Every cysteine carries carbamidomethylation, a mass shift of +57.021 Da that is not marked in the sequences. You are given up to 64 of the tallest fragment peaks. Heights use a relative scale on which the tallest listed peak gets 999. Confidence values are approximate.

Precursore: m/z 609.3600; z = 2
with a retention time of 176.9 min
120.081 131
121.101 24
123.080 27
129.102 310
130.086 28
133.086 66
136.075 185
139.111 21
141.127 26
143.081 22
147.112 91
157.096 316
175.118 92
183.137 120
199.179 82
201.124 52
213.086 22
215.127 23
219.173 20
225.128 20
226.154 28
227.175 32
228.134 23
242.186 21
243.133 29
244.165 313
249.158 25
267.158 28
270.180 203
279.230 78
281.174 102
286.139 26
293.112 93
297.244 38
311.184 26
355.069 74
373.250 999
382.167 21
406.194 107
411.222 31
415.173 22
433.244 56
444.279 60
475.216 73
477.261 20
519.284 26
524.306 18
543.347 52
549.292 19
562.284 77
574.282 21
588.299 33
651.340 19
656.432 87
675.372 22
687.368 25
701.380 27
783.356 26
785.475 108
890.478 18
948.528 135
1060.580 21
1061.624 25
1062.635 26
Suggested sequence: [Carbamyl]-LLYELVSIPK
Conf.: confident
Alternative assignments: none close
Modifications: carbamylation on the N-terminus | Elemental formula: C58H96N12O16 | Calculated monoisotopic mass: 1216.7067 Da | Mass error: -1.0 ppm | Backbone bonds with an ion: 8 of 9 | Taxon: Homo sapiens | Neutral mass: 1216.705 Da
What each peak is:
120.081 131 "none"
121.101 24 "none"
123.080 27 "none"
129.102 310 "a1"
130.086 28 "y1-NH3"
133.086 66 "none"
136.075 185 "imm(Y)"
139.111 21 "none"
141.127 26 "none"
143.081 22 "none"
147.112 91 "y1"
157.096 316 "b1"
175.118 92 "none"
183.137 120 "none"
199.179 82 "none"
201.124 52 "internal SI"
213.086 22 "none"
215.127 23 "none"
219.173 20 "none"
225.128 20 "none"
226.154 28 "y2-H2O"
227.175 32 "none"
228.134 23 "none"
242.186 21 "a2"
243.133 29 "internal EL"
244.165 313 "y2"
249.158 25 "none"
267.158 28 "none"
270.180 203 "b2"
279.230 78 "none"
281.174 102 "none"
286.139 26 "none"
293.112 93 "internal YE"
297.244 38 "none"
311.184 26 "none"
355.069 74 "none"
373.250 999 "none"
382.167 21 "none"
406.194 107 "internal LYE"
411.222 31 "none"
415.173 22 "none"
433.244 56 "b3"
444.279 60 "y4"
475.216 73 "none"
477.261 20 "none"
519.284 26 "none"
524.306 18 "none"
543.347 52 "y5"
549.292 19 "none"
562.284 77 "b4"
574.282 21 "none"
588.299 33 "none"
651.340 19 "none"
656.432 87 "y6"
675.372 22 "b5"
687.368 25 "none"
701.380 27 "none"
783.356 26 "none"
785.475 108 "y7"
890.478 18 "none"
948.528 135 "y8"
1060.580 21 "none"
1061.624 25 "y9"
1062.635 26 "y9 iso1"

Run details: The sample originates from Homo sapiens. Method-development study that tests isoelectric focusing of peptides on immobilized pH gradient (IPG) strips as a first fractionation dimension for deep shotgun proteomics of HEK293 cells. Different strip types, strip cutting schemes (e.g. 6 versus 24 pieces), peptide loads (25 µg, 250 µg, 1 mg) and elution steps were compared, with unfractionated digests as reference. The sample: run type: fraction series; strain: HEK293; material: cells; dose: 1 mg peptide; fraction: 01. The digestion used trypsin. Acquired with HCD fragmentation.